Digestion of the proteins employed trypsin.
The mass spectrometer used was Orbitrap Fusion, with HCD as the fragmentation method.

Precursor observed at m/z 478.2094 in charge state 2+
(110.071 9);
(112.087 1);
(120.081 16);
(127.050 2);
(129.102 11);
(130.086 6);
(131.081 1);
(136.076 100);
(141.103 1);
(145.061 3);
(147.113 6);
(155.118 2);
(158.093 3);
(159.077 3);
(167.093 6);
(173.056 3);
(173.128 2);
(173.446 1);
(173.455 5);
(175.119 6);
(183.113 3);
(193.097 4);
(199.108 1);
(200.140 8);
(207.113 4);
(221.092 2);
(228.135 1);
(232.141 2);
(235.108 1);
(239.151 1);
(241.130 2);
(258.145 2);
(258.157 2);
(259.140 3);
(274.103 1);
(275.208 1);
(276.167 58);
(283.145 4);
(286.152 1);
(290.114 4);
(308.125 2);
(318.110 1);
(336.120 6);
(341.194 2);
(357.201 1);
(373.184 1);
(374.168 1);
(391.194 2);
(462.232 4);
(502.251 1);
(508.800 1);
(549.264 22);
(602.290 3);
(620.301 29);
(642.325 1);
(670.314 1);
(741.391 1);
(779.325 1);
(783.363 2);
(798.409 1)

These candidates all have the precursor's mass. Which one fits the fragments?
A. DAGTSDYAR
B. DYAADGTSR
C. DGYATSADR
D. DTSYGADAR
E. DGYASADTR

Best fit: E

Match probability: 99%
Annotated peaks:
immonium R-17 112.087
internal AS-28 131.081
immonium Y 136.076
a2 145.061
y1-17 158.093
internal AS 159.077
b2 173.056
y1 175.119
internal GY-28 193.097
internal YA-28 207.113
internal GY 221.092
internal YA 235.108
y2-18 258.157
y2-17 259.140
internal SAD 274.103
y2 276.167
a3 308.125
b3-18 318.110
b3 336.120
y3-18 373.184
y3-17 374.168
y3 391.194
y4 462.232
y5 549.264
y6-18 602.290
y6 620.301
y7 783.363